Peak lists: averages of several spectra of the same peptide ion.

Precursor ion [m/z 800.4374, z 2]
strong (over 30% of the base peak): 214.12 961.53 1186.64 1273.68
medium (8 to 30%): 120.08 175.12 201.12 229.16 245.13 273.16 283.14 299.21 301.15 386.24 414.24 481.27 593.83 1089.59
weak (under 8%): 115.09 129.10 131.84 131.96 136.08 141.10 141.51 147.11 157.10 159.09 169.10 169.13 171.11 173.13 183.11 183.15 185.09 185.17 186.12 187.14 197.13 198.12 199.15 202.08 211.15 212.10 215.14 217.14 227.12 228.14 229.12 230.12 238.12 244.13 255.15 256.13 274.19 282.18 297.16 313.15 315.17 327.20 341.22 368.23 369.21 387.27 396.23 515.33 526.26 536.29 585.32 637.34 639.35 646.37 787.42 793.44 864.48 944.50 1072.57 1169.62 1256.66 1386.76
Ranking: {"GGVISPQPAFMQLVR": "99%"}
Chemical formula: C72H118N20O19S
Protein match: Penicillin-binding protein 1B (mrcB, P02919)
Protein positions: 405-419
Species: Escherichia coli
Stretches of unproven order: G1-V3
Assigned peaks: y10 at 1186.64, y8 at 961.53, y11 at 1273.68, b3 at 214.12, internal-IS at 201.12, b5 at 414.24, F immonium at 120.08, y1 at 175.12, y10++ at 593.83, a4 at 299.21, y9 at 1089.59, y8++ at 481.27, a5 at 386.24, a3 at 186.12, b4 at 327.20, internal-GV-CO at 129.10, y5 at 646.37, y6 at 793.44, y11++ at 637.34, internal-PA at 169.10, y7 at 864.48, y12 at 1386.76, internal-SPQ at 313.15, y4 at 515.33, y9-NH3 at 1072.57, b5-H2O at 396.23, y10-NH3++ at 585.32, internal-IS-CO at 173.13, internal-GV at 157.10, y10-NH3 at 1169.62, internal-SP at 185.09, y2 at 274.19, b7 at 639.35, y11-NH3 at 1256.66, y3 at 387.27, y8-NH3 at 944.50, internal-QLV at 341.22, internal-QPA at 297.16, internal-IS-H2O at 183.11, internal-PA-CO at 141.10

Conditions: organism=Escherichia coli. Acquired with HCD fragmentation.